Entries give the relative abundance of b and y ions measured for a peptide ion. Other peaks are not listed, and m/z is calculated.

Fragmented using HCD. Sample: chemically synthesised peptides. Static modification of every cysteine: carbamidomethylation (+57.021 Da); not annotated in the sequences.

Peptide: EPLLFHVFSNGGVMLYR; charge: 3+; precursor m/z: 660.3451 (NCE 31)
582.31|100 [y4]
451.27|39 [y3]
795.42|30 [y7]
338.18|21 [y2]
738.40|20 [y6]
681.38|15 [y5]
996.49|15 [y9]
1143.56|15 [y10]
175.12|13 [y1]
909.46|12 [y8]
291.66|8 [y4^2+]
690.35|6 [y12^2+]
1242.63|6 [y11]
398.21|5 [y7^2+]
1379.69|4 [y12]
763.88|3 [y13^2+]
227.10|2 [b2]
737.40|2 [b6]
876.97|2 [y15^2+]
764.88|1 [b14^2+]
836.47|1 [b7]

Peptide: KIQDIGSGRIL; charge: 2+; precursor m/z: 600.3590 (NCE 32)
958.53|100 [y9]
602.36|82 [y6]
715.45|55 [y7]
830.47|50 [y8]
1071.62|39 [y10]
485.27|18 [b4]
242.19|13 [b2]
478.27|12 [b9^2+]
370.24|10 [b3]
545.34|10 [y5]
598.36|10 [b5]
458.31|6 [y4]
534.81|6 [b10^2+]
479.77|4 [y9^2+]
245.19|3 [y2]
132.10|2 [y1]
655.38|1 [b6]
742.41|1 [b7]
799.43|1 [b8]

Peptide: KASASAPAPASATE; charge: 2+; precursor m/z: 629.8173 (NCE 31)
684.37|100 [b8]
249.11|88 [y2]
575.27|39 [y6]
1010.53|36 [b12]
148.06|35 [y1]
516.28|30 [b6]
852.46|29 [b10]
391.21|20 [b9^2+]
939.49|17 [b11]
426.73|16 [b10^2+]
470.25|16 [b11^2+]
556.29|16 [b13^2+]
743.36|10 [y8]
445.24|8 [b5]
320.15|6 [y3]
200.14|5 [b2]
613.33|5 [b7]
358.21|4 [b4]
407.18|4 [y4]
781.42|4 [b9]
1111.57|4 [b13]
342.69|3 [b8^2+]
505.77|3 [b12^2+]
287.17|2 [b3]
307.17|2 [b7^2+]
814.39|2 [y9]

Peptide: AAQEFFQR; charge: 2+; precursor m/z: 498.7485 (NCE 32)
726.36|100 [y5]
597.31|94 [y4]
450.25|61 [y3]
143.08|35 [b2]
854.42|34 [y6]
303.18|31 [y2]
175.12|24 [y1]
271.14|14 [b3]
299.16|11 [y4^2+]
400.18|6 [b4]
925.45|3 [y7]
427.71|2 [y6^2+]

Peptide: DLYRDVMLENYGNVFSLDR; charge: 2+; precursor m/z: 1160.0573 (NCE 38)
175.12|100 [y1]
1102.54|60 [y18^2+]
663.31|22 [b5]
1135.55|22 [b9]
229.12|17 [b2]
893.42|17 [b7]
907.46|17 [y8]
1184.57|17 [y10]
1249.59|17 [b10]
490.26|16 [y4]
548.28|16 [b4]
1070.53|10 [y9]
762.38|9 [b6]
1426.70|9 [y12]
637.33|7 [y5]
736.40|7 [y6]
1006.50|7 [b8]
1313.61|7 [y11]
1557.74|7 [y13]

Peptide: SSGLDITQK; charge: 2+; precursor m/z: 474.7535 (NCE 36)
376.22|100 [y3]
604.33|92 [y5]
774.44|71 [y7]
175.07|67 [b2]
489.30|50 [y4]
275.17|40 [y2]
147.11|29 [y1]
232.09|24 [b3]
717.41|21 [y6]
861.47|10 [y8]
345.18|3 [b4]
460.20|3 [b5]

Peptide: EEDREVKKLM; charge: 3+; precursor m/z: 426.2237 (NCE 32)
150.06|100 [y1]
519.33|44 [y4]
564.31|42 [b9^2+]
391.24|35 [y3]
886.43|25 [b7]
263.14|21 [y2]
659.26|20 [b5]
509.79|19 [y8^2+]
574.31|19 [y9^2+]
507.76|18 [b8^2+]
309.70|17 [y5^2+]
530.22|11 [b4]
452.28|10 [y7^2+]

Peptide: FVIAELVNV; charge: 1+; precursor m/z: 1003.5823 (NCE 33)
560.31|100 [b5]
247.14|86 [b2]
360.23|69 [b3]
431.27|41 [b4]
673.39|31 [b6]
232.13|11 [y2]
331.20|5 [y3]
772.46|5 [b7]

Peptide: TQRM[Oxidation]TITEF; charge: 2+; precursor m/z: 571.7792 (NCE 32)
166.09|100 [y1]
747.38|85 [b6]
848.43|60 [b7]
634.30|54 [b5]
977.47|51 [b8]
424.72|20 [b7^2+]
317.65|17 [b5^2+]
533.25|16 [b4]
230.11|12 [b2]
386.21|12 [b3]
295.13|11 [y2]
396.18|11 [y3]
489.24|9 [b8^2+]
267.13|5 [b4^2+]
374.19|5 [b6^2+]

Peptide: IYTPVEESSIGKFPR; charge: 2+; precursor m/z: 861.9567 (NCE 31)
673.36|100 [y12^2+]
1345.71|75 [y12]
1149.59|45 [y10]
277.15|44 [b2]
723.88|38 [y13^2+]
1020.55|29 [y9]
891.50|23 [y8]
272.17|15 [y2]
419.24|15 [y3]
1446.76|15 [y13]
378.20|14 [b3]
604.36|14 [y5]
1248.66|13 [y11]
804.47|12 [y7]
575.30|8 [y10^2+]
717.44|7 [y6]
175.12|6 [y1]
547.34|6 [y4]
624.83|6 [y11^2+]

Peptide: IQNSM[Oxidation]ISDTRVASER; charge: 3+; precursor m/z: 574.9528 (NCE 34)
409.73|100 [y7^2+]
741.35|60 [y13^2+]
242.15|24 [b2]
175.12|22 [y1]
510.76|22 [y9^2+]
567.30|21 [y10^2+]
684.33|20 [y12^2+]
710.35|12 [b13^2+]
805.38|12 [y14^2+]
640.82|7 [y11^2+]
467.24|6 [y8^2+]
561.30|4 [y5]
462.23|3 [y4]
818.45|3 [y7]
356.19|2 [b3]
391.19|2 [y3]
359.20|1 [y6^2+]

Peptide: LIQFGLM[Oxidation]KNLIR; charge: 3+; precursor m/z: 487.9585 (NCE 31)
554.32|100 [y9^2+]
618.35|79 [y10^2+]
643.42|54 [y5]
480.79|49 [y8^2+]
515.33|46 [y4]
227.18|44 [b2]
175.12|38 [y1]
674.89|38 [y11^2+]
960.57|36 [y8]
790.46|26 [y6]
401.29|21 [y3]
288.20|15 [y2]
395.73|15 [y6^2+]
1107.63|15 [y9]
452.28|10 [y7^2+]
355.23|8 [b3]
903.54|5 [y7]

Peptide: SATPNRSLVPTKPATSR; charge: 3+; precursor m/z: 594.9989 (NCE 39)
531.29|100 [y5]
857.48|41 [y8]
827.44|23 [b8]
926.51|23 [b9]
760.43|15 [y7]
762.44|15 [y14^2+]
159.08|14 [b2]
175.12|12 [y1]
434.24|10 [y4]
659.38|10 [y6]
714.35|9 [b7]
266.15|8 [y5^2+]
429.25|5 [y8^2+]
761.42|5 [b15^2+]
260.12|4 [b3]
363.20|4 [y3]
627.32|4 [b6]
812.96|4 [y15^2+]
330.20|3 [y6^2+]
262.15|2 [y2]
357.18|2 [b4]
956.55|2 [y9]
1124.61|2 [b11]
1252.70|2 [b12]
656.89|1 [y12^2+]
848.48|1 [y16^2+]

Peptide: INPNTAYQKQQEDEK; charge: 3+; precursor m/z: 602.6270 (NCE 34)
789.87|100 [y13^2+]
228.13|39 [b2]
276.16|35 [y2]
741.35|26 [y12^2+]
684.33|22 [y11^2+]
904.44|22 [y7]
1195.56|21 [y9]
776.34|17 [y6]
633.80|13 [y10^2+]
648.28|13 [y5]
147.11|12 [y1]
598.28|12 [y9^2+]
391.18|11 [y3]
1032.50|11 [y8]
520.22|10 [y4]
1266.60|9 [y10]
846.89|8 [y14^2+]
1367.64|8 [y11]
452.72|4 [y7^2+]
516.75|3 [y8^2+]
1481.69|1 [y12]